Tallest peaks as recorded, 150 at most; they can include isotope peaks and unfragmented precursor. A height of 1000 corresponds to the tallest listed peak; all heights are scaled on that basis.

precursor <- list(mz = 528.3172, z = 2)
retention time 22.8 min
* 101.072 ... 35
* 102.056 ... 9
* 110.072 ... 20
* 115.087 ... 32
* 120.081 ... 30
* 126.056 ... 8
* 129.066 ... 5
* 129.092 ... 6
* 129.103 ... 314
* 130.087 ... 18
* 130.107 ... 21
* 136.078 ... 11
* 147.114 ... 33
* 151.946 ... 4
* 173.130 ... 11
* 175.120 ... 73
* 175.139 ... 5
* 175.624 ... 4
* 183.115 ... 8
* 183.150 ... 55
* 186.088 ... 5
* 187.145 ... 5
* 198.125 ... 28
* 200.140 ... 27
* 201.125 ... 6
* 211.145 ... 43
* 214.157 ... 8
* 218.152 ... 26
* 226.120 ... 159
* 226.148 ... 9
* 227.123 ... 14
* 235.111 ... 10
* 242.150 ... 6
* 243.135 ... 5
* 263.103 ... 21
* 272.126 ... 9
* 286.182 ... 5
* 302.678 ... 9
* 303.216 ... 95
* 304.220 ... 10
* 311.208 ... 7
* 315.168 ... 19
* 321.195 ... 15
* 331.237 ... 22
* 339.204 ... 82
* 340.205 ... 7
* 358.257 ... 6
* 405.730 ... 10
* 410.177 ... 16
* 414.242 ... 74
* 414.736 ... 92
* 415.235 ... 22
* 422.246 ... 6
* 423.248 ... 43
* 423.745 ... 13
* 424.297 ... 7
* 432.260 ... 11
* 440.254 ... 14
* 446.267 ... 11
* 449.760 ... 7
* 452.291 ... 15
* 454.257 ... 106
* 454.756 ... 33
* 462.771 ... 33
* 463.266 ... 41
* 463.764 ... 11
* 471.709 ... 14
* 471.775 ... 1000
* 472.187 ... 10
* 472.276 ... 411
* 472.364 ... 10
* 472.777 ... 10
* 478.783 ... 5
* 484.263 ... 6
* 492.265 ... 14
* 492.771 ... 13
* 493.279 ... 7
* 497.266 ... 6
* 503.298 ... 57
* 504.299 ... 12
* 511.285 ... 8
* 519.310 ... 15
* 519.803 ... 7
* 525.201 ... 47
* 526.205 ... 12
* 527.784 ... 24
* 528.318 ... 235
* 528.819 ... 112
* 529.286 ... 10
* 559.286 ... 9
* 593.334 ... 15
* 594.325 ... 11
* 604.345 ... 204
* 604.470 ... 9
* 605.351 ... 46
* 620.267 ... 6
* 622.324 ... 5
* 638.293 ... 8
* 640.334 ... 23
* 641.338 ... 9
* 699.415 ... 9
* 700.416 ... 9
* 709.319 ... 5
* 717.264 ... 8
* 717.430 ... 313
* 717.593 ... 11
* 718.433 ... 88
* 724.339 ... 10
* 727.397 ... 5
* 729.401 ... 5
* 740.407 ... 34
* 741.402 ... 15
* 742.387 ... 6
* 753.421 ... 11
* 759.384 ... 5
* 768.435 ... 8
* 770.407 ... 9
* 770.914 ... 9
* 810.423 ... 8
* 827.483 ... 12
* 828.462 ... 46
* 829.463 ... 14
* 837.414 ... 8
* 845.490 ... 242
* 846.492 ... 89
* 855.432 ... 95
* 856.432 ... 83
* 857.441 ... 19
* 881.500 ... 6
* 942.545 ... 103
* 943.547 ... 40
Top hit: IPQLTAEKR
Conf.: confident, 99%
PTMs: none | Molecular formula: C46H82N14O14 | Monoisotopic mass: 1054.6135 Da | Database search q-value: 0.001 | Protein: Ribosome-recycling factor (frr, A0A8S0WHA8) | Location: 102-110 | Cleavage: one end was not made by the enzyme | Order not fixed by the main ion series: none
Annotated peaks: 101.072 = imm(Q), 102.056 = imm(E), 175.120 = y1, 183.150 = a2, 198.125 = int(PQ-CO), 211.145 = b2, 214.157 = int(QL-CO), 226.120 = int(PQ), 227.123 = int(PQ) M+1, 242.150 = int(QL), 302.678 = y5 2+, 303.216 = y2, 304.220 = y2 M+1, 311.208 = a3, 321.195 = b3-H2O, 339.204 = b3, 340.205 = b3 M+1, 414.736 = y7-NH3 2+, 415.235 = y7-NH3 2+ M+1, 423.248 = y7 2+, 424.297 = a4, 432.260 = y3, 440.254 = int(PQLT), 452.291 = b4, 462.771 = y8-H2O 2+, 463.266 = y8-NH3 2+, 463.764 = y8-NH3 2+ M+1, 471.775 = y8 2+, 472.276 = y8 2+ M+1, 472.777 = y8 2+ M+2, 503.298 = y4, 504.299 = y4 M+1, 519.310 = parent-H2O 2+, 519.803 = parent-NH3 2+, 528.318 = parent 2+, 528.819 = parent 2+ M+1, 604.345 = y5, 605.351 = y5 M+1, 640.334 = int(PQLTAE), 641.338 = int(PQLTAE) M+1, 699.415 = y6-H2O, 717.430 = y6, 718.433 = y6 M+1, 753.421 = b7, 827.483 = y7-H2O, 828.462 = y7-NH3, 829.463 = y7-NH3 M+1, 845.490 = y7, 846.492 = y7 M+1, 942.545 = y8, 943.547 = y8 M+1

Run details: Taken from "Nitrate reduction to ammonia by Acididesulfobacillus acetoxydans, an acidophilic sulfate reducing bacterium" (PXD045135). Biological source: Acididesulfobacillus acetoxydans. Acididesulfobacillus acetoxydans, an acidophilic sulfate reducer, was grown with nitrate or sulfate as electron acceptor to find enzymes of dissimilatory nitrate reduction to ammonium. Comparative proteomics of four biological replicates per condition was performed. Recorded for this sample: strain: DSM 29876; material: cells; medium: anoxic basal medium with glycerol and yeast extract; time: mid-exponential phase; treatment: nitrate as electron acceptor (20 mM nitrate). Digestion was done with trypsin. MS instrument: Orbitrap Exploris 480 | fragmentation: HCD.